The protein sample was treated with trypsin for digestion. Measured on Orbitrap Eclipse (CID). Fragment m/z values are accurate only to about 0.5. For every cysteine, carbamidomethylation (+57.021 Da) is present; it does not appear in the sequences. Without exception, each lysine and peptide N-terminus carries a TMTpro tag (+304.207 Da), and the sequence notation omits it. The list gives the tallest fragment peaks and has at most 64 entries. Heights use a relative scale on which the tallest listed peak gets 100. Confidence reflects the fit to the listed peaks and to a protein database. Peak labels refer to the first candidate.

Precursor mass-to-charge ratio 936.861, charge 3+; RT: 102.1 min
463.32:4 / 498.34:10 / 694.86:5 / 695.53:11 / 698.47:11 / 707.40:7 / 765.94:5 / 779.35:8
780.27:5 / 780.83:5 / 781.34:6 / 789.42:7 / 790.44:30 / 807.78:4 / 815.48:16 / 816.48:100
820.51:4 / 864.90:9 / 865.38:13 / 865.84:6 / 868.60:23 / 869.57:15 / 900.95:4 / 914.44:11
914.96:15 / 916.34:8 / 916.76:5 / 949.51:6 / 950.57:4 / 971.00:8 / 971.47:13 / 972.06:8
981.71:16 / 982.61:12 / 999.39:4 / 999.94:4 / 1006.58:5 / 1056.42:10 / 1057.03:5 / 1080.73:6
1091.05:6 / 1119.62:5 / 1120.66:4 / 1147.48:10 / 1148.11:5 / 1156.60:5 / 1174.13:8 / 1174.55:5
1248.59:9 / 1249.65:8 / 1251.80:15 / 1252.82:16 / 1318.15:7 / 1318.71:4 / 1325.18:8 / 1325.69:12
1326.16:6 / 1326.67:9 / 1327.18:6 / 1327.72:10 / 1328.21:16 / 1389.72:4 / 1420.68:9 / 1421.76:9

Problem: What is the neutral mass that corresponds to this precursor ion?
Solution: Mass (neutral) 2807.561 Da, computed as (m/z − 1.00728) × 3.

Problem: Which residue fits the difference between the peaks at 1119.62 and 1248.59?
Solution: Taking the difference yields 128.97, in agreement with glutamate (E), residue mass 129.04.

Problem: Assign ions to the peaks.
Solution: 498.34 (y4), 698.47 (y6 +SL), 868.60 (y8 +GL), 981.71 (y9 +I), 1080.73 (y10 +V), 1251.80 (y12 +GN), 694.86 (y13^2+ +H), 463.32 (b2 +SA), 707.40 (b4 +PF), 820.51 (b5 +I), 949.51 (b6 +E), 1006.58 (b7 +G), 1119.62 (b8 +I), 1248.59 (b9 +E), 1420.68 (b11 +GD), 779.35 (b12^2+ +H), 865.38 (b14^2+ +GN), 914.96 (b15^2+ +V), 971.47 (b16^2+ +I), 1056.42 (b18^2+ +GL), 869.57 (y8 M+1), 950.57 (b6 M+1), 982.61 (y9 M+1), 1120.66 (b8 M+1), 1249.65 (b9 M+1), 1421.76 (b11 M+1)

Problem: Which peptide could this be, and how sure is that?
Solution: SAPFIEGIEGDHGNVIGLSLPLLR
Probability correct: 99%

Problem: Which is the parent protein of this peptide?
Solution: Nucleoside triphosphate pyrophosphatase (KY5_5059c, A0A291QEY5), residues 163 to 186.